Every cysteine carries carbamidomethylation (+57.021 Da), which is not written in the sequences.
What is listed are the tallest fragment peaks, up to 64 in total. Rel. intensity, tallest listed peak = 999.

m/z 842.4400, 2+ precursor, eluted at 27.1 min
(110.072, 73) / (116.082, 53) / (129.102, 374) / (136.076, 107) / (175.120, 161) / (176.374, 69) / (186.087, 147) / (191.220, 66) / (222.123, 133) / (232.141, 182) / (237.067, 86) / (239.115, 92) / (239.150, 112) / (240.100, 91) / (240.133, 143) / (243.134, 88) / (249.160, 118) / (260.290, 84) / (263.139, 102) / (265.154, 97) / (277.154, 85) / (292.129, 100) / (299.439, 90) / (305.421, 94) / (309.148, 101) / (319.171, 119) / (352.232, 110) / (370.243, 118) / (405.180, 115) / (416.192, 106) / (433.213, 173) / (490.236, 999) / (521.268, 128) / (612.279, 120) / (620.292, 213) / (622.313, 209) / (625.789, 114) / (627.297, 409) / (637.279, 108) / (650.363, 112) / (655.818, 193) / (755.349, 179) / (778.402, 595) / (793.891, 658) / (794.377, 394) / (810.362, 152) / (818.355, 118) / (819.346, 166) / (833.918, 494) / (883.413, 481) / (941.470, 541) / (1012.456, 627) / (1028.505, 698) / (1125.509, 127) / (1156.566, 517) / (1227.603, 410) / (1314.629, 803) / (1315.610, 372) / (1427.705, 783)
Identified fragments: 175.12 [y1] | 521.27 [y5] | 622.31 [y6] | 778.40 [y8] | 941.47 [y9] | 1028.51 [y10] | 1156.57 [y11] | 1227.60 [y12] | 1314.63 [y13] | 1427.71 [y14] | 370.24 [b3] | 239.15 [b2-H2O] | 240.13 [b2-NH3] | 352.23 [b3-H2O] | 833.92 [p-NH3++] | 136.08 [immonium Y]
Peptide candidates: {"KQLSAQSYGVTSSTAR": "90%"}
Mods: none
Chemical formula: C70H118N22O26
Precursor error: +4.0 ppm
Share of listed intensity explained: 41%
Neutral mass: 1682.865 Da
Order not shown by the fragments: K1-Q2, G9-V10, S12-A15

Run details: The sample was taken from Homo sapiens. Fragmentation type: HCD.